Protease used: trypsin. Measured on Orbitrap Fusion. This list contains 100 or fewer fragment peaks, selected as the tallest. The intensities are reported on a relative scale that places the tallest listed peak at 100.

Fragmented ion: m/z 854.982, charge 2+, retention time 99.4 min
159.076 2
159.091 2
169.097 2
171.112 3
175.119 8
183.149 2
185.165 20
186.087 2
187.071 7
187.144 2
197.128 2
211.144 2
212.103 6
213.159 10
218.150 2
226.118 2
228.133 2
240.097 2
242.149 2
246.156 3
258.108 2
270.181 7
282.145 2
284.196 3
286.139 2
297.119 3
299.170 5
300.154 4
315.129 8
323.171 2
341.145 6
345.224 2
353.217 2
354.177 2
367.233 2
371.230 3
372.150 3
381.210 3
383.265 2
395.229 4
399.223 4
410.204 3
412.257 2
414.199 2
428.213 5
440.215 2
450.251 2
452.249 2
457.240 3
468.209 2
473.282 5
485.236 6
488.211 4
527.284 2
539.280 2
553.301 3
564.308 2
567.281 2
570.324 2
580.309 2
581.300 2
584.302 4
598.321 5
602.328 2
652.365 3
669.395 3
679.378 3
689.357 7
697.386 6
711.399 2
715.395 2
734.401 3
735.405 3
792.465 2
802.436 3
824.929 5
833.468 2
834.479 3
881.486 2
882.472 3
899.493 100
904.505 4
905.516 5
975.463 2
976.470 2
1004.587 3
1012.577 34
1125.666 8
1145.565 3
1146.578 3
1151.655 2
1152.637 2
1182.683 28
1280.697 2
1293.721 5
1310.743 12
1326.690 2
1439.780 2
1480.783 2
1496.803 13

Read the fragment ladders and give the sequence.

Taking the precursor at m/z 854.982 with its charge of 2+, we get a neutral mass of 1707.949 Da.

We read the y series from the C-terminus, starting from water plus a proton (19.018):
y1 175.119: +156.101 = R
y2 246.156: +71.037 = A
y3 345.224: +99.068 = V
y4 473.282: +128.058 = Q
y5 602.328: +129.046 = E
y6 689.357: +87.029 = S
y7 802.436: +113.079 = L/I
y8 899.493: +97.057 = P
y9 1012.577: +113.084 = L/I
y10 1125.666: +113.089 = L/I
y11 1182.683: +57.017 = G
y12 1310.743: +128.060 = Q
y13 1439.780: +129.037 = E
y14 1496.803: +57.023 = G
Whole peptide (MH+) minus the last y ion: 212.15 = a gap that fits L/I + V (order open)

The b ladder begins at 1.007 (a proton) and is read from the N-terminus:
b2 213.159: +212.152 = a gap that fits L/I + V (order open)
b3 270.181: +57.022 = G
b4 399.223: +129.042 = E
b5 527.284: +128.061 = Q
b6 584.302: +57.018 = G
b7 697.386: +113.084 = L/I

Together the steps give [212.152 Da]GEQGLLPLSEQVAR, with each open stretch written as its mass. Read L as L or I.

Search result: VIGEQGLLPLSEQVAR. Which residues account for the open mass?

212.152: VI, 212.152 by calculation
Its calculated mass is 1707.952 Da, and the precursor gives 1707.949.

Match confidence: secure
Assigned peaks: 175.119 [y1 +R], 246.156 [y2 +A], 345.224 [y3 +V], 473.282 [y4 +Q], 602.328 [y5 +E], 689.357 [y6 +S], 802.436 [y7 +L], 899.493 [y8 +P], 450.251 [y8++], 1012.577 [y9 +L], 1125.666 [y10 +L], 1182.683 [y11 +G], 1310.743 [y12 +Q], 1439.780 [y13 +E], 1496.803 [y14 +G], 213.159 [b2 +VI], 270.181 [b3 +G], 399.223 [b4 +E], 527.284 [b5 +Q], 584.302 [b6 +G], 697.386 [b7 +L], 881.486 [y8-H2O], 882.472 [y8-NH3], 1293.721 [y12-NH3], 381.210 [b4-H2O], 567.281 [b6-NH3], 679.378 [b7-H2O], 792.465 [b8-H2O], 185.165 [a2], 371.230 [a4], 669.395 [a7], 159.076 [internal GE-CO], 171.112 [internal IG], 183.149 [internal LP-CO], 186.087 [internal QG], 187.071 [internal GE], 211.144 [internal LP], 228.133 [internal QV], 240.097 [internal EQ-H2O], 258.108 [internal EQ], 282.145 [internal IGE-H2O], 284.196 [internal GLL], 297.119 [internal GEQ-H2O], 299.170 [internal QGL], 300.154 [internal IGE], 315.129 [internal GEQ], 372.150 [internal GEQG], 412.257 [internal QGLL], 428.213 [internal IGEQ]